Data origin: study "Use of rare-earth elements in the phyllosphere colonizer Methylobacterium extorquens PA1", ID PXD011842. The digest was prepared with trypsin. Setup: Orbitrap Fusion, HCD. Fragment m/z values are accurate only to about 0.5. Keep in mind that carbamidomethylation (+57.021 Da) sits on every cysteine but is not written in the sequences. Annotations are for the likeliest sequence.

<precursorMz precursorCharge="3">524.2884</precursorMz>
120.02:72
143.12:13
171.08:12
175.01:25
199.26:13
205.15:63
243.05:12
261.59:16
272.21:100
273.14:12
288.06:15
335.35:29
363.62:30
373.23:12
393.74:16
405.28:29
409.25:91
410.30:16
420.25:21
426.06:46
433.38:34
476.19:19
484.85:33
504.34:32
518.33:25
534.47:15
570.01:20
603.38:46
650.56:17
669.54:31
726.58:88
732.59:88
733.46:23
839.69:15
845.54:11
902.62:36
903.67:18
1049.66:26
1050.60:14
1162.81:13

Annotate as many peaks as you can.
175.01 y1 | 272.21 y2 | 409.25 y3 | 205.15 y3++ | 669.54 y5 | 335.35 y5++ | 726.58 y6 | 839.69 y7 | 484.85 y8++ | 534.47 y9++ | 570.01 y10++ | 426.06 y11+++ | 433.38 b4 | 504.34 b5 | 603.38 b6 | 732.59 b7 | 845.54 b8 | 902.62 b9 | 1049.66 b10 | 1162.81 b11 | 650.56 b12++ | 405.28 a4 | 420.25 y7++ or y11-H2O+++ | 120.02 imm(F) | 410.30 y3 isotope | 733.46 b7 isotope | 903.67 b9 isotope | 1050.60 b10 isotope

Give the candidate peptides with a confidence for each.
(-17.03)-QALHAVELGFLHPR - 0.99

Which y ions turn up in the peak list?
y1, y2, y3, y5, y6, y7, y8, y9, y10 and y11.

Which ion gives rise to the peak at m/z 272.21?
m/z 272.21, ion y2, the last 2 residues (PR), charge 1+.

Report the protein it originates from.
Pseudouridine synthase (rluD, A0A2N9AWN0), residues 307 to 320 (other genes whose proteins hold it: 2).

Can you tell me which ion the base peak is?
Assignment for m/z 272.21: y2, i.e. the last 2 residues (PR), charge 1+.